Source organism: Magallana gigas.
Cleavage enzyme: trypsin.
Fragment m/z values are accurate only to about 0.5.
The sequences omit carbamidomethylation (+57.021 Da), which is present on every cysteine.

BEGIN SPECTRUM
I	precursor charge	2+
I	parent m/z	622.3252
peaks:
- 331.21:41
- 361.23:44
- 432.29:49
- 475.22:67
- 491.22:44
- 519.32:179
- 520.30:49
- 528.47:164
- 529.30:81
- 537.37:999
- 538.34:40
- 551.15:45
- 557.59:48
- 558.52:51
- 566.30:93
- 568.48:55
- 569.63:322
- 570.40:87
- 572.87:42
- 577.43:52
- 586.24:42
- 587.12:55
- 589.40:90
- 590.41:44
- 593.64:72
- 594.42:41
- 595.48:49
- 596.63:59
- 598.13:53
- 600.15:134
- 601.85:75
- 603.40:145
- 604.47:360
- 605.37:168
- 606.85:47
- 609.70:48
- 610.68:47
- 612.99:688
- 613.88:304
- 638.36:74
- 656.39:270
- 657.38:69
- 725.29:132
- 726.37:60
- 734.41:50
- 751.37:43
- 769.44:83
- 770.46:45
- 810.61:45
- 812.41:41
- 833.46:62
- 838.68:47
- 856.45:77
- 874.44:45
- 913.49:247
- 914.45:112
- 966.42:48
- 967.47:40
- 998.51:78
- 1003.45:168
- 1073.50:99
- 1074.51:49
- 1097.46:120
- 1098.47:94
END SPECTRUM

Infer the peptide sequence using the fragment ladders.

The precursor's neutral mass is 1242.636 Da, given m/z 622.3252 and charge 2+.

y series read C-terminus first; origin at water plus a proton (19.018):
y? 432.29: +413.27 = unidentified residues
y? 519.32: +87.03 = S
y? 656.39: +137.07 = H
y? 769.44: +113.05 = L/I
y? 856.45: +87.01 = S
y? 913.49: +57.04 = G
y? 1073.50: +160.01 = C(+57.02)
Intact peptide (MH+) less the final y ion: 170.14 = possibly A + V, or G + L/I (order not shown)

Reading the b ions from the N-terminus, with a proton (1.007) as the start:
b? 331.21: +330.20 = unidentified residues
b? 475.22: +144.01 = possibly G + S (order not shown)
b? 725.29: +250.07 = possibly H + L/I, or S + Y (order not shown)
b? 812.41: +87.12 = S
b? 998.51: +186.10 = possibly W, or A + D, or E + G, or S + V (order not shown)
b? 1097.46: +98.95 = V
Final b -> MH+ less water: 128.17 = K/Q

These singly charged ions give only part of the sequence: (170.14 Da)CGSLHS(186.10 Da)V(K/Q). Read L as L or I.

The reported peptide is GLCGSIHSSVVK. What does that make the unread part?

Gap 170.14 -> GL (170.106)
Gap 186.10 -> SV (186.100)
Calculated mass 1242.639 Da; observed 1242.636 Da.

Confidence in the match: high
Matched peaks: 432.29 [y4]; 519.32 [y5]; 656.39 [y6]; 769.44 [y7]; 856.45 [y8]; 913.49 [y9]; 1073.50 [y10]; 537.37 [y10++]; 331.21 [b3]; 475.22 [b5]; 725.29 [b7]; 812.41 [b8]; 998.51 [b10]; 1097.46 [b11]; 638.36 [y6-H2O]; 751.37 [y7-H2O]; 528.47 [y10-H2O++]; 612.99 [precursor-H2O++]; 520.30 [y5 isotope]; 657.38 [y6 isotope]; 726.37 [b7 isotope]; 770.46 [y7 isotope]; 914.45 [y9 isotope]; 1074.51 [y10 isotope]; 1098.47 [b11 isotope]